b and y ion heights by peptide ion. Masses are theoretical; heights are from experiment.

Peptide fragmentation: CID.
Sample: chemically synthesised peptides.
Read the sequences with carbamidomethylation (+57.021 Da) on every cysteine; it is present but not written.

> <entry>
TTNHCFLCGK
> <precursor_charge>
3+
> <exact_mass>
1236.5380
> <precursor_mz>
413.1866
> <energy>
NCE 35
|| peak_mz || Abund || Annotation ||
|| 147.11 || 4 || y1 ||
|| 182.59 || 1 || y3^2 ||
|| 203.10 || 54 || b2 ||
|| 204.13 || 9 || y2 ||
|| 227.61 || 3 || b4^2 ||
|| 239.13 || 6 || y4^2 ||
|| 307.62 || 9 || b5^2 ||
|| 312.66 || 4 || y5^2 ||
|| 317.15 || 3 || b3 ||
|| 364.16 || 78 || y3 ||
|| 381.16 || 18 || b6^2 ||
|| 392.68 || 1000 || y6^2 ||
|| 454.20 || 10 || b4 ||
|| 461.21 || 29 || y7^2 ||
|| 477.25 || 71 || y4 ||
|| 517.71 || 3 || b8^2 ||
|| 518.23 || 665 || y8^2 ||
|| 546.22 || 11 || b9^2 ||
|| 568.75 || 130 || y9^2 ||
|| 614.24 || 2 || b5 ||
|| 624.32 || 21 || y5 ||
|| 761.30 || 5 || b6 ||
|| 784.35 || 13 || y6 ||
|| 874.39 || 1 || b7 ||
|| 921.41 || 1 || y7 ||
$$$$

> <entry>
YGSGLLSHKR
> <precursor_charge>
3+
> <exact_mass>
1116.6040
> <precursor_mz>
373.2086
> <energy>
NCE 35
|| peak_mz || Abund || Annotation ||
|| 152.11 || 1 || y2^2 ||
|| 175.12 || 30 || y1 ||
|| 221.09 || 129 || b2 ||
|| 303.21 || 18 || y2 ||
|| 308.12 || 17 || b3 ||
|| 320.70 || 38 || y5^2 ||
|| 365.15 || 8 || b4 ||
|| 377.24 || 12 || y6^2 ||
|| 405.75 || 76 || y7^2 ||
|| 408.21 || 2 || b8^2 ||
|| 449.27 || 9 || y8^2 ||
|| 472.25 || 9 || b9^2 ||
|| 477.78 || 17 || y9^2 ||
|| 478.23 || 1000 || b5 ||
|| 527.30 || 24 || y4 ||
|| 591.31 || 2 || b6 ||
|| 640.39 || 8 || y5 ||
|| 678.35 || 1 || b7 ||
|| 753.47 || 1 || y6 ||
|| 810.49 || 1 || y7 ||
|| 815.40 || 1 || b8 ||
$$$$

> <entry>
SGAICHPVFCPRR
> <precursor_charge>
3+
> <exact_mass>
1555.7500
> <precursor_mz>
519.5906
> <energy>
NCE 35
|| peak_mz || Abund || Annotation ||
|| 145.06 || 1 || b2 ||
|| 166.11 || 1 || y2^2 ||
|| 175.12 || 20 || y1 ||
|| 216.10 || 96 || b3 ||
|| 294.66 || 10 || y4^2 ||
|| 329.18 || 44 || b4 ||
|| 331.22 || 2 || y2 ||
|| 368.19 || 12 || y5^2 ||
|| 417.72 || 14 || y6^2 ||
|| 428.27 || 22 || y3 ||
|| 466.25 || 281 || y7^2 ||
|| 489.21 || 51 || b5 ||
|| 534.78 || 221 || y8^2 ||
|| 565.25 || 7 || b10^2 ||
|| 588.30 || 12 || y4 ||
|| 613.78 || 9 || b11^2 ||
|| 614.79 || 1000 || y9^2 ||
|| 626.27 || 55 || b6 ||
|| 671.34 || 344 || y10^2 ||
|| 691.83 || 15 || b12^2 ||
|| 706.86 || 131 || y11^2 ||
|| 723.32 || 5 || b7 ||
|| 735.37 || 54 || y12^2 ||
|| 735.37 || 54 || y5 ||
|| 822.39 || 9 || b8 ||
|| 834.44 || 6 || y6 ||
|| 931.49 || 10 || y7 ||
|| 969.46 || 3 || b9 ||
|| 1068.55 || 1 || y8 ||
|| 1129.49 || 1 || b10 ||
$$$$

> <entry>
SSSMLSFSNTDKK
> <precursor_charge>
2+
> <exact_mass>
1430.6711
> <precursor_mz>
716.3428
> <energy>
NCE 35
|| peak_mz || Abund || Annotation ||
|| 262.10 || 58 || b3 ||
|| 275.21 || 159 || y2 ||
|| 346.68 || 10 || y6^2 ||
|| 390.23 || 49 || y3 ||
|| 393.14 || 47 || b4 ||
|| 420.22 || 2 || y7^2 ||
|| 491.28 || 50 || y4 ||
|| 506.23 || 84 || b5 ||
|| 520.27 || 91 || y9^2 ||
|| 585.79 || 138 || y10^2 ||
|| 593.26 || 21 || b6 ||
|| 605.33 || 107 || y5 ||
|| 629.31 || 397 || y11^2 ||
|| 643.29 || 24 || b12^2 ||
|| 672.83 || 98 || y12^2 ||
|| 692.36 || 372 || y6 ||
|| 740.33 || 29 || b7 ||
|| 827.36 || 20 || b8 ||
|| 839.43 || 418 || y7 ||
|| 926.46 || 1000 || y8 ||
|| 941.40 || 1 || b9 ||
|| 1039.54 || 356 || y9 ||
|| 1042.45 || 27 || b10 ||
|| 1157.48 || 168 || b11 ||
|| 1170.58 || 65 || y10 ||
|| 1257.61 || 38 || y11 ||
|| 1285.57 || 65 || b12 ||
|| 1344.65 || 2 || y12 ||
$$$$

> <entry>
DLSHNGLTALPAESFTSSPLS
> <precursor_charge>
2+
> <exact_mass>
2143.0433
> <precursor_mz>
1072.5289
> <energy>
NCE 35
|| peak_mz || Abund || Annotation ||
|| 316.15 || 25 || b3 ||
|| 316.19 || 25 || y3 ||
|| 403.22 || 24 || y4 ||
|| 453.21 || 4 || b4 ||
|| 490.25 || 9 || y5 ||
|| 560.29 || 1 || b11^2 ||
|| 567.25 || 10 || b5 ||
|| 591.30 || 20 || y6 ||
|| 624.27 || 7 || b6 ||
|| 660.33 || 3 || b13^2 ||
|| 737.36 || 62 || b7 ||
|| 738.37 || 40 || y7 ||
|| 777.38 || 5 || b15^2 ||
|| 825.40 || 42 || y8 ||
|| 827.91 || 20 || b16^2 ||
|| 838.41 || 38 || b8 ||
|| 871.42 || 7 || b17^2 ||
|| 909.44 || 128 || b9 ||
|| 914.94 || 29 || b18^2 ||
|| 914.96 || 29 || y18^2 ||
|| 954.44 || 67 || y9 ||
|| 958.47 || 23 || y19^2 ||
|| 963.47 || 30 || b19^2 ||
|| 1015.02 || 18 || y20^2 ||
|| 1020.01 || 110 || b20^2 ||
|| 1022.53 || 1000 || b10 ||
|| 1025.48 || 18 || y10 ||
|| 1119.58 || 15 || b11 ||
|| 1122.53 || 876 || y11 ||
|| 1190.62 || 38 || b12 ||
|| 1235.62 || 118 || y12 ||
|| 1306.65 || 28 || y13 ||
|| 1319.66 || 95 || b13 ||
|| 1406.69 || 29 || b14 ||
|| 1407.70 || 60 || y14 ||
|| 1520.78 || 4 || y15 ||
|| 1553.76 || 41 || b15 ||
|| 1577.81 || 7 || y16 ||
|| 1654.81 || 42 || b16 ||
|| 1691.85 || 3 || y17 ||
|| 1741.84 || 34 || b17 ||
|| 1828.87 || 106 || b18 ||
|| 1828.91 || 106 || y18 ||
$$$$

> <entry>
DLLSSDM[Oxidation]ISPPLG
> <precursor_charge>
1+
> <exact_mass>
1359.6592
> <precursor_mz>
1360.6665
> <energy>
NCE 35
|| peak_mz || Abund || Annotation ||
|| 383.23 || 149 || y4 ||
|| 429.23 || 6 || b4 ||
|| 470.26 || 31 || y5 ||
|| 516.27 || 11 || b5 ||
|| 583.34 || 17 || y6 ||
|| 631.29 || 7 || b6 ||
|| 730.38 || 26 || y7 ||
|| 778.33 || 82 || b7 ||
|| 845.41 || 29 || y8 ||
|| 891.41 || 363 || b8 ||
|| 932.44 || 54 || y9 ||
|| 978.44 || 773 || b9 ||
|| 1019.47 || 94 || y10 ||
|| 1075.50 || 81 || b10 ||
|| 1132.56 || 70 || y11 ||
|| 1172.55 || 29 || b11 ||
|| 1245.64 || 9 || y12 ||
|| 1285.63 || 1000 || b12 ||
$$$$

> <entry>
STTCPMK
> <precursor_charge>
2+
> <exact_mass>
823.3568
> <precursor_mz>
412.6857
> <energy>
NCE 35
|| peak_mz || Abund || Annotation ||
|| 147.11 || 77 || y1 ||
|| 189.09 || 247 || b2 ||
|| 268.12 || 6 || y4^2 ||
|| 278.15 || 25 || y2 ||
|| 290.13 || 30 || b3 ||
|| 318.65 || 99 || y5^2 ||
|| 369.17 || 80 || y6^2 ||
|| 375.21 || 445 || y3 ||
|| 450.17 || 108 || b4 ||
|| 535.24 || 159 || y4 ||
|| 547.22 || 18 || b5 ||
|| 636.28 || 1000 || y5 ||
|| 678.26 || 72 || b6 ||
|| 737.33 || 27 || y6 ||
$$$$

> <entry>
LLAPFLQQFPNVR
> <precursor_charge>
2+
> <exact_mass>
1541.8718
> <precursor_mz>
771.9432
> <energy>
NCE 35
|| peak_mz || Abund || Annotation ||
|| 227.18 || 8 || b2 ||
|| 274.19 || 3 || y2 ||
|| 298.21 || 14 || b3 ||
|| 388.23 || 4 || y3 ||
|| 395.27 || 2 || b4 ||
|| 444.74 || 1 || y7^2 ||
|| 485.28 || 196 || y4 ||
|| 501.28 || 2 || y8^2 ||
|| 542.33 || 15 || b5 ||
|| 574.81 || 8 || y9^2 ||
|| 623.34 || 1000 || y10^2 ||
|| 632.35 || 97 || y5 ||
|| 655.42 || 53 || b6 ||
|| 658.86 || 406 || y11^2 ||
|| 715.40 || 15 || y12^2 ||
|| 760.41 || 63 || y6 ||
|| 783.48 || 16 || b7 ||
|| 888.47 || 96 || y7 ||
|| 911.53 || 57 || b8 ||
|| 1001.55 || 36 || y8 ||
|| 1058.60 || 120 || b9 ||
|| 1148.62 || 10 || y9 ||
|| 1155.66 || 6 || b10 ||
|| 1245.67 || 89 || y10 ||
|| 1269.70 || 3 || b11 ||
|| 1316.71 || 20 || y11 ||
|| 1368.77 || 21 || b12 ||
$$$$

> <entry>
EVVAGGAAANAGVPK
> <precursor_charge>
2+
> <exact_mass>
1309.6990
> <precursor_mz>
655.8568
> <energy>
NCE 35
|| peak_mz || Abund || Annotation ||
|| 229.12 || 46 || b2 ||
|| 244.17 || 551 || y2 ||
|| 328.19 || 63 || b3 ||
|| 343.23 || 111 || y3 ||
|| 364.21 || 1 || y8^2 ||
|| 399.22 || 63 || b4 ||
|| 400.26 || 81 || y4 ||
|| 428.24 || 19 || y10^2 ||
|| 456.25 || 44 || b5 ||
|| 471.29 || 53 || y5 ||
|| 492.27 || 30 || y12^2 ||
|| 513.27 || 40 || b6 ||
|| 541.80 || 203 || y13^2 ||
|| 584.30 || 137 || b7 ||
|| 585.34 || 201 || y6 ||
|| 591.34 || 26 || y14^2 ||
|| 726.38 || 104 || b9 ||
|| 727.41 || 343 || y8 ||
|| 798.45 || 106 || y9 ||
|| 840.42 || 46 || b10 ||
|| 855.47 || 192 || y10 ||
|| 911.46 || 51 || b11 ||
|| 912.49 || 422 || y11 ||
|| 968.48 || 142 || b12 ||
|| 983.53 || 256 || y12 ||
|| 1067.55 || 1000 || b13 ||
|| 1082.60 || 63 || y13 ||
|| 1164.60 || 20 || b14 ||
|| 1181.66 || 2 || y14 ||
$$$$

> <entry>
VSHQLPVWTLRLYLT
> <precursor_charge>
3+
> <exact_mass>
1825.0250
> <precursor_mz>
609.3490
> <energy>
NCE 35
|| peak_mz || Abund || Annotation ||
|| 187.11 || 2 || b2 ||
|| 233.15 || 59 || y2 ||
|| 283.16 || 1 || b5^2 ||
|| 324.17 || 10 || b3 ||
|| 331.68 || 8 || b6^2 ||
|| 333.20 || 1 || y5^2 ||
|| 381.22 || 14 || b7^2 ||
|| 389.74 || 7 || y6^2 ||
|| 396.21 || 19 || y3 ||
|| 440.27 || 5 || y7^2 ||
|| 452.23 || 8 || b4 ||
|| 474.26 || 39 || b8^2 ||
|| 509.30 || 16 || y4 ||
|| 524.78 || 69 || b9^2 ||
|| 533.31 || 21 || y8^2 ||
|| 565.31 || 23 || b5 ||
|| 581.32 || 38 || b10^2 ||
|| 582.84 || 8 || y9^2 ||
|| 631.37 || 4 || y10^2 ||
|| 659.37 || 88 || b11^2 ||
|| 662.36 || 4 || b6 ||
|| 665.40 || 25 || y5 ||
|| 687.91 || 1 || y11^2 ||
|| 715.92 || 142 || b12^2 ||
|| 751.94 || 4 || y12^2 ||
|| 761.43 || 43 || b7 ||
|| 778.48 || 16 || y6 ||
|| 797.45 || 808 || b13^2 ||
|| 820.47 || 4 || y13^2 ||
|| 853.99 || 1000 || b14^2 ||
|| 879.53 || 16 || y7 ||
|| 947.51 || 7 || b8 ||
|| 1048.56 || 6 || b9 ||
|| 1065.61 || 4 || y8 ||
|| 1261.73 || 1 || y10 ||
$$$$

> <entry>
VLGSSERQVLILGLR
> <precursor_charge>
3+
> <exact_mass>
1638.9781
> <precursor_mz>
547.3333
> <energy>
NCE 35
|| peak_mz || Abund || Annotation ||
|| 173.12 || 2 || y3^2 ||
|| 175.12 || 7 || y1 ||
|| 213.16 || 52 || b2 ||
|| 229.66 || 3 || y4^2 ||
|| 270.18 || 8 || b3 ||
|| 286.20 || 10 || y5^2 ||
|| 288.20 || 14 || y2 ||
|| 342.74 || 8 || y6^2 ||
|| 345.22 || 170 || y3 ||
|| 357.21 || 6 || b4 ||
|| 365.20 || 3 || b7^2 ||
|| 392.28 || 3 || y7^2 ||
|| 429.23 || 33 || b8^2 ||
|| 444.25 || 4 || b5 ||
|| 456.31 || 5 || y8^2 ||
|| 458.31 || 117 || y4 ||
|| 478.76 || 142 || b9^2 ||
|| 534.36 || 18 || y9^2 ||
|| 535.30 || 258 || b10^2 ||
|| 571.39 || 119 || y5 ||
|| 573.29 || 6 || b6 ||
|| 591.85 || 134 || b11^2 ||
|| 598.88 || 37 || y10^2 ||
|| 642.39 || 128 || y11^2 ||
|| 648.39 || 220 || b12^2 ||
|| 676.90 || 25 || b13^2 ||
|| 684.48 || 108 || y6 ||
|| 685.91 || 54 || y12^2 ||
|| 714.42 || 1000 || y13^2 ||
|| 729.39 || 7 || b7 ||
|| 770.96 || 81 || y14^2 ||
|| 783.55 || 8 || y7 ||
|| 857.45 || 13 || b8 ||
|| 911.60 || 2 || y8 ||
|| 956.52 || 18 || b9 ||
|| 1069.60 || 13 || b10 ||
|| 1182.68 || 7 || b11 ||
|| 1196.75 || 2 || y10 ||
$$$$

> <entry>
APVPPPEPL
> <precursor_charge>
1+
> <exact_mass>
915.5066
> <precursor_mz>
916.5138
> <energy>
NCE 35
|| peak_mz || Abund || Annotation ||
|| 358.20 || 1 || y3 ||
|| 365.22 || 3 || b4 ||
|| 455.25 || 24 || y4 ||
|| 462.27 || 3 || b5 ||
|| 552.30 || 121 || y5 ||
|| 559.32 || 2 || b6 ||
|| 649.36 || 1000 || y6 ||
|| 688.37 || 60 || b7 ||
|| 748.42 || 52 || y7 ||
|| 785.42 || 11 || b8 ||
|| 845.48 || 2 || y8 ||
$$$$

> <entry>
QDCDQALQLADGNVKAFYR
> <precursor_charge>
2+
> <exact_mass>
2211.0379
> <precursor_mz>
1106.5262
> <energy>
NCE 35
|| peak_mz || Abund || Annotation ||
|| 338.18 || 17 || y2 ||
|| 404.12 || 10 || b3 ||
|| 485.25 || 59 || y3 ||
|| 519.15 || 24 || b4 ||
|| 535.27 || 1 || y9^2 ||
|| 556.29 || 114 || y4 ||
|| 627.34 || 3 || y11^2 ||
|| 647.21 || 8 || b5 ||
|| 684.38 || 114 || y5 ||
|| 691.36 || 6 || y12^2 ||
|| 718.25 || 12 || b6 ||
|| 747.91 || 16 || y13^2 ||
|| 783.43 || 69 || y14^2 ||
|| 783.45 || 69 || y6 ||
|| 828.89 || 1 || b15^2 ||
|| 831.33 || 35 || b7 ||
|| 847.45 || 328 || y15^2 ||
|| 864.40 || 3 || b16^2 ||
|| 897.49 || 21 || y7 ||
|| 904.97 || 20 || y16^2 ||
|| 937.94 || 18 || b17^2 ||
|| 954.52 || 1000 || y8 ||
|| 959.39 || 29 || b8 ||
|| 1019.47 || 4 || b18^2 ||
|| 1042.50 || 39 || y18^2 ||
|| 1069.54 || 170 || y9 ||
|| 1072.47 || 36 || b9 ||
|| 1140.58 || 239 || y10 ||
|| 1143.51 || 22 || b10 ||
|| 1253.66 || 210 || y11 ||
|| 1258.54 || 125 || b11 ||
|| 1315.56 || 4 || b12 ||
|| 1381.72 || 148 || y12 ||
|| 1429.60 || 6 || b13 ||
|| 1494.81 || 93 || y13 ||
|| 1528.67 || 8 || b14 ||
|| 1565.84 || 45 || y14 ||
|| 1656.76 || 8 || b15 ||
|| 1693.90 || 58 || y15 ||
|| 1727.80 || 10 || b16 ||
|| 1808.93 || 5 || y16 ||
|| 1874.87 || 7 || b17 ||
|| 1968.96 || 1 || y17 ||
$$$$